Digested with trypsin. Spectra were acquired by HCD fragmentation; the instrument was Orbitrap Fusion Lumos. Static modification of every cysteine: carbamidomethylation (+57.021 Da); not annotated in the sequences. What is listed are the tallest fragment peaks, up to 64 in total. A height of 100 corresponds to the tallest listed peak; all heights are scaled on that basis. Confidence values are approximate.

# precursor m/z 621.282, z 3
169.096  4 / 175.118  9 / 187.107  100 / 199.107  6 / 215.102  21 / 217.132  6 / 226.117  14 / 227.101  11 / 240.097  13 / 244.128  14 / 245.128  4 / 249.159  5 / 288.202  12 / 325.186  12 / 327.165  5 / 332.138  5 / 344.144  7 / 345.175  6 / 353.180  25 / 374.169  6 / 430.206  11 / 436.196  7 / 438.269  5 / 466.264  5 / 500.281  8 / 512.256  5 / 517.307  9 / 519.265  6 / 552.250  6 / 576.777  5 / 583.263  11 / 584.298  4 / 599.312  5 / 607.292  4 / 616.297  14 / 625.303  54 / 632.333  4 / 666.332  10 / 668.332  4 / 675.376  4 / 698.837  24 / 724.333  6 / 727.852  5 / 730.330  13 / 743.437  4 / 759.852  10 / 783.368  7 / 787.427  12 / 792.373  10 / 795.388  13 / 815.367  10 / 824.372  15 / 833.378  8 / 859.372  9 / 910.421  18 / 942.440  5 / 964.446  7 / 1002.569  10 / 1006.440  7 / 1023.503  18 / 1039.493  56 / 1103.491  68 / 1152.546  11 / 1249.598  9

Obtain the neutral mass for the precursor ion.
Applying (m/z − 1.00728) × 3 yields 1860.824 Da.

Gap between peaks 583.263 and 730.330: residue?
gap=147.067; residue=phenylalanine (F); residue mass=147.068

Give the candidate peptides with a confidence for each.
DVEATDKPFEFFM[Oxidation]NR, probability 99%

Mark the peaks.
175.118 y1, 436.196 y3, 583.263 y4, 730.330 y5, 859.372 y6, 1006.440 y7, 1103.491 y8, 552.250 y8^2, 616.297 y9^2, 724.333 y11^2, 759.852 y12^2, 824.372 y13^2, 215.102 b2, 344.144 b3, 519.265 y4-64, 666.332 y5-64, 942.440 y7-64, 1039.493 y8-64, 584.298 y9-64^2, 607.292 y9-18^2, 727.852 y12-64^2, 792.373 y13-64^2, 815.367 y13-18^2, 187.107 a2, 327.165 internal TDK-18, 345.175 internal TDK, 374.169 internal PFE

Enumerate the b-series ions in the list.
b2 and b3.

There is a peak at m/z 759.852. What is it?
At m/z 759.852: y12^2, corresponding to the last 12 residues (ATDKPFEFFMNR), charge 2+.

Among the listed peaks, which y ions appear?
y1, y3, y4, y5, y6, y7, y8, y9, y11, y12 and y13.

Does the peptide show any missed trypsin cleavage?
Count: 0.